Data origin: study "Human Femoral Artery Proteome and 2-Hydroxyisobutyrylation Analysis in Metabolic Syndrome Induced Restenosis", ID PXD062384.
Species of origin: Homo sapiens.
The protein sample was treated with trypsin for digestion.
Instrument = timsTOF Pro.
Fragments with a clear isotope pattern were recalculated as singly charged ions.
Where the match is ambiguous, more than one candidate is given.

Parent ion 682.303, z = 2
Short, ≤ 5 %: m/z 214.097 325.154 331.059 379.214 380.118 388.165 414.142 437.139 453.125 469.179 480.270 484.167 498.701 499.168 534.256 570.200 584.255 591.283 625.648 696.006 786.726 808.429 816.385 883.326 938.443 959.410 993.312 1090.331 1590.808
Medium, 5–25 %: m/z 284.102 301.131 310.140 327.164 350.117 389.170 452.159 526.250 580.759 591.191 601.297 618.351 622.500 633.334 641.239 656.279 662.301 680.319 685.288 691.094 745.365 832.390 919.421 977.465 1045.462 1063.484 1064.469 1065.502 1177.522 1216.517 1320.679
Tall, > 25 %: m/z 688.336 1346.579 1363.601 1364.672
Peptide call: WNSGSSGPGSTGNR - very strong, 99%
Modifications: none; Chemical formula: C54H82N20O22; Explained intensity: 43%; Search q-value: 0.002; Protein: Fibrinogen alpha chain (FGA, P02671); Specificity: one end was not made by the enzyme
Assignments:
284.102 b2-NH3
301.131 b2
388.165 b3
534.256 y5
580.759 y13-NH3^2
591.283 y6
688.336 y7
745.365 y8
832.390 y9
919.421 y10
959.410 y11-NH3
1045.462 y12-H2O
1063.484 y12
1177.522 y13
1363.601 precursor